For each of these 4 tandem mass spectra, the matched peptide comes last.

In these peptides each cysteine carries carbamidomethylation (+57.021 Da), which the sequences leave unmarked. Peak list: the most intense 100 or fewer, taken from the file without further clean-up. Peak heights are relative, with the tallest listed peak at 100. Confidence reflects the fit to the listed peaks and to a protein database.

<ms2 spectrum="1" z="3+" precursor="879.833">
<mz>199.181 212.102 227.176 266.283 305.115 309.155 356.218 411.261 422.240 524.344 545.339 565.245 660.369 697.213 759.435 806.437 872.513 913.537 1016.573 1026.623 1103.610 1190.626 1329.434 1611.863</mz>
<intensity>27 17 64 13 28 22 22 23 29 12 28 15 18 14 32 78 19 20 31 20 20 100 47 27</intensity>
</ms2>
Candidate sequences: {"LIEFPSILLPPNISSGSIVDITVGR": "probable, 90%"}
Elemental formula: C121H201N29O36
Monoisotopic mass: 2636.4789 Da
Explained intensity: 84%
Explained peaks:
* 199.181 = a2
* 212.102 = int PN
* 227.176 = b2
* 309.155 = int PPN
* 356.218 = b3
* 411.261 = int PSIL
* 422.240 = int LPPN
* 524.344 = int PSILL
* 545.339 = y5
* 660.369 = y6
* 759.435 = y7
* 806.437 = y16^2
* 872.513 = y8
* 913.537 = b8
* 1016.573 = y10
* 1026.623 = b9
* 1103.610 = y11
* 1190.626 = y12
* 1611.863 = y16

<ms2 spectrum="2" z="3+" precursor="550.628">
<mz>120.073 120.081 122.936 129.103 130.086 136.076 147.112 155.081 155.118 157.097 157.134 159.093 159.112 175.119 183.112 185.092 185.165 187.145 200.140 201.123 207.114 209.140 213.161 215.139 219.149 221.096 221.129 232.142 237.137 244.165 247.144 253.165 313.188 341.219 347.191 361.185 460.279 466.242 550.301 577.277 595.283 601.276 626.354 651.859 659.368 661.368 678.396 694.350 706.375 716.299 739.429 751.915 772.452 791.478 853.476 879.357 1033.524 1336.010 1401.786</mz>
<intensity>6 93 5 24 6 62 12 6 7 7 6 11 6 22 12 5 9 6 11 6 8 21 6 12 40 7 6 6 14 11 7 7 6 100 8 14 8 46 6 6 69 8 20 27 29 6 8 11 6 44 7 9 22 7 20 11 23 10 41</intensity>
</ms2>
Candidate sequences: {"M[Oxidation]TVLRPELVESFGR": "confident, 99%"}
Elemental formula: C72H120N20O22S
Monoisotopic mass: 1648.8607 Da
Explained intensity: 35%
From protein: Clustered mitochondria protein homolog (CLU1, A0A444RVN0)
Residues: 597-610
Explained peaks:
* 120.081 = F immonium
* 175.119 = y1
* 185.092 = b2-CH4SO
* 221.096 = a2
* 232.142 = y2
* 466.242 = y4
* 577.277 = y5-H2O
* 595.283 = y5
* 651.859 = y11^2
* 694.350 = y6
* 751.915 = y13^2
* 1033.524 = y9
* 1401.786 = y12

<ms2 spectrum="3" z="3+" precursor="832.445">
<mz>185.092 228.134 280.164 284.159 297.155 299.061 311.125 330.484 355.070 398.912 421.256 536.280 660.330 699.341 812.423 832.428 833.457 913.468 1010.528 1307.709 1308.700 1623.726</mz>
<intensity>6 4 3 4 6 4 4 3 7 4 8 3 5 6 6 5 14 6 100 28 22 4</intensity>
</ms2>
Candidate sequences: {"TSLNLPAQSLYPSIPTLYDVFR": "probable, 90%"}
Elemental formula: C116H179N27O34
Monoisotopic mass: 2494.3108 Da
Explained intensity: 72%
From protein: Rhodanese domain-containing protein (BJF96_g10477, A0A2J8EM72)
Residues: 61-82
Explained peaks:
* 185.092 = int PS
* 228.134 = int LN
* 284.159 = b3-H2O
* 297.155 = int PAQ
* 421.256 = y3
* 536.280 = y4
* 660.330 = int PAQSLY
* 699.341 = y5
* 812.423 = y6
* 913.468 = y7
* 1010.528 = y8
* 1307.709 = y11

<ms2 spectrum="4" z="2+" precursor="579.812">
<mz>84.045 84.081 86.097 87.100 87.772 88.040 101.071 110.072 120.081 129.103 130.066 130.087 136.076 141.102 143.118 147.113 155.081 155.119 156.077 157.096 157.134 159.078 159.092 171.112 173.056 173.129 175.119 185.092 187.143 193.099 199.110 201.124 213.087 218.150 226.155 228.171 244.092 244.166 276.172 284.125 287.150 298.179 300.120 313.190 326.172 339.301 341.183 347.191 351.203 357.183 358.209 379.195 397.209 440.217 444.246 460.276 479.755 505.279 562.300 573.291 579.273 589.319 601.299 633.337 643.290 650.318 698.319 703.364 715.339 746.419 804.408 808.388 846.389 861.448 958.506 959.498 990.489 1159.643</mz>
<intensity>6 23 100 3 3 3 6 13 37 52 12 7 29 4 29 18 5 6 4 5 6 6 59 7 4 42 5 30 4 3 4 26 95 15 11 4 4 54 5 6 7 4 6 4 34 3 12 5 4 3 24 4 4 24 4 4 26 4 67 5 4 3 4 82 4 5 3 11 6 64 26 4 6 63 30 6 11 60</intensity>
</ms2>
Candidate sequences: {"LSPDLAGFNPK": "confident, 99%"}
Elemental formula: C53H83N13O16
Monoisotopic mass: 1157.6081 Da
Explained intensity: 66%
Explained peaks:
* 84.081 = K-NH3 immonium
* 86.097 = L/I immonium
* 87.100 = L/I immonium M+1
* 88.040 = D immonium
* 120.081 = F immonium
* 129.103 = y1-H2O
* 130.087 = y1-NH3
* 147.113 = y1
* 157.096 = int SP-CO
* 173.129 = a2
* 185.092 = int SP
* 201.124 = b2
* 213.087 = int PD
* 226.155 = y2-H2O
* 244.166 = y2
* 298.179 = b3
* 300.120 = int SPD
* 326.172 = int PDL
* 341.183 = y3-NH3
* 358.209 = y3
* 397.209 = int PDLA
* 479.755 = y9^2
* 505.279 = y4
* 562.300 = y5
* 601.299 = int PDLAGF
* 633.337 = y6
* 746.419 = y7
* 861.448 = y8
* 958.506 = y9

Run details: The biological source of the sample is Verticillium dahliae JR2. Proteolytic enzyme: trypsin. MS/MS acquired on Q Exactive HF. These are deconvoluted peaks, so an ion of higher charge, the precursor included, can appear at its 1+ m/z.